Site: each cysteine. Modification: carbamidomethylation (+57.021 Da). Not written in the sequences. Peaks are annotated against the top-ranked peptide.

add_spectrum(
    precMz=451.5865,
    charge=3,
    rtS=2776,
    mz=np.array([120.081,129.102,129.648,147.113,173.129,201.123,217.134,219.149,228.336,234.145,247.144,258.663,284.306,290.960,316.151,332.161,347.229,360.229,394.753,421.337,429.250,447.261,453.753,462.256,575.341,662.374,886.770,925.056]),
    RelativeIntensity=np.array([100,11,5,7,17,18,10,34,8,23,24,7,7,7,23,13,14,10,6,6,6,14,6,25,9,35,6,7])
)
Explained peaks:
  120.081 immonium F
  129.102 y1-H2O
  147.113 y1
  173.129 LS-CO internal
  201.123 LS internal
  219.149 a2
  234.145 y2
  247.144 b2
  316.151 SLD internal
  332.161 SPF internal
  347.229 y3
  360.229 b3
  429.250 b4-H2O
  447.261 b4
  453.753 y8 2+
  462.256 y4
  575.341 y5
  662.374 y6
Matches:
1. FVLSPFSLDLSK | 0.99
PTMs: none
Molecular formula: C65H101N13O18
Precursor mass error: -0.8 ppm
Cleavages seen: 9 of 11

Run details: Proteins were digested with trypsin. Instrument | Q Exactive.